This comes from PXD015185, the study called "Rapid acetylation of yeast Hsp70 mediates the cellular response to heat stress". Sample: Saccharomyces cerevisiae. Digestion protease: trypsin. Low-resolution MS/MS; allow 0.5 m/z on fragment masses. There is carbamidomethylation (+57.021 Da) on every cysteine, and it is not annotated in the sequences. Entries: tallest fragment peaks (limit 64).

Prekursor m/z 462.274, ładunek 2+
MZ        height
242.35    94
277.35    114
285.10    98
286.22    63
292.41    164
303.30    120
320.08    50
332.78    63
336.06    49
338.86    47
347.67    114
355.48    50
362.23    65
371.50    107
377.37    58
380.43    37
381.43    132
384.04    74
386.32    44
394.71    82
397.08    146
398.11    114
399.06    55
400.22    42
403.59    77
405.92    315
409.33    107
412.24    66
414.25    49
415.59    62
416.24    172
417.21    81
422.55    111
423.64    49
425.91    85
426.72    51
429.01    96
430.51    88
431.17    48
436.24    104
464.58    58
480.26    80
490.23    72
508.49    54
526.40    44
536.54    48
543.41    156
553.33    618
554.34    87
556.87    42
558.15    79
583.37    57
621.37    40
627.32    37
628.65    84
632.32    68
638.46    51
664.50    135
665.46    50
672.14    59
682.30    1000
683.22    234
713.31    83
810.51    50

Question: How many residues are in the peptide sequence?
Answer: A total of 7 residues.

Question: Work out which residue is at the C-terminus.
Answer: That is arginine (R).

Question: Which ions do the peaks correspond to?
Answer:
303.30,y2
416.24,y3
553.33,y4
277.35,y4^2
682.30,y5
810.51,y6
405.92,y6^2
242.35,b2
371.50,b3
508.49,b4
621.37,b5
664.50,y5-H2O
554.34,y4 13C
683.22,y5 13C

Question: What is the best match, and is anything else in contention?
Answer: LKEHLQR
Certainty: 0.98

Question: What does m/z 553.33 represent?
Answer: The peak at m/z 553.33 comes from y4, that is, the last 4 residues (HLQR), charge 1+.

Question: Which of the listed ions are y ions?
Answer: y2, y3, y4, y5 and y6.

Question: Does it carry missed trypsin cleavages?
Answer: Cleavage did not occur after K2; the total is 1.